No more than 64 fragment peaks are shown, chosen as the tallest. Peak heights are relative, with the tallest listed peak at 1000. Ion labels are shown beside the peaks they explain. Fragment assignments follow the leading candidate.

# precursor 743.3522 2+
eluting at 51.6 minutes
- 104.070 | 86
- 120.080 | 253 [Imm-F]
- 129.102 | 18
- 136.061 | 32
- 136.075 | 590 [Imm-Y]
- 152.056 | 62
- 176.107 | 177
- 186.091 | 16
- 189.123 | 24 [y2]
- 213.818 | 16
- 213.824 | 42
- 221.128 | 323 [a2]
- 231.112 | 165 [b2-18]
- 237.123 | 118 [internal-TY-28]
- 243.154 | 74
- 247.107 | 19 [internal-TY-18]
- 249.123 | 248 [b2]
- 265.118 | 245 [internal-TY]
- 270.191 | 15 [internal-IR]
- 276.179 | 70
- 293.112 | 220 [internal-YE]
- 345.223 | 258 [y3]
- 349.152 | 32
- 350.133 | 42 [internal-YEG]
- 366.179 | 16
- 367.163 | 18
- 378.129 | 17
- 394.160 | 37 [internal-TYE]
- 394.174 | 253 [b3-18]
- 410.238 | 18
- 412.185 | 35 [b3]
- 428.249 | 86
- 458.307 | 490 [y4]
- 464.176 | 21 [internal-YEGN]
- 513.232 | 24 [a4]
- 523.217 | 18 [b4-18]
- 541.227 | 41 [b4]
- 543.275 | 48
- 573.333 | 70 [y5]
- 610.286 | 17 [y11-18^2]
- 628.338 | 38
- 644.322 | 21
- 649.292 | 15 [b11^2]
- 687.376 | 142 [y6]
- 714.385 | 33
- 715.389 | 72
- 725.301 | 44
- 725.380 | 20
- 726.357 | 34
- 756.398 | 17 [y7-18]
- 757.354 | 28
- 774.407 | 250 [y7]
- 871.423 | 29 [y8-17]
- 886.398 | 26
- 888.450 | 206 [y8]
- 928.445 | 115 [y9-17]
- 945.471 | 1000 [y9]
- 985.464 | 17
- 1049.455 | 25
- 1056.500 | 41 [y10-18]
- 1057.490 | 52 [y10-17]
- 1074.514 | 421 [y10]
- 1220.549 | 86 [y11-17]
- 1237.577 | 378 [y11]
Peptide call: FTYEGNSNDIRVA
Conf.: 0.99
Calculated monoisotopic mass: 1484.6896 Da | Precursor error: +0.2 ppm | Intensity explained: 84% | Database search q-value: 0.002 | Organism: Homo sapiens

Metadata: Species listed for the study: Homo sapiens and Human immunodeficiency virus 1. Sample conditions: strain: CD4.221-C*12:02; material: B lymphoblastoid cells; treatment: HIV-1 NL4-3 infection; genotype: virus wild type; time: 3 days post infection; extract: HLA class I peptides (W6/32 immunoprecipitation); fraction: even fraction pool. The workflow contained no protease digestion step. These spectra were measured on Q Exactive HF.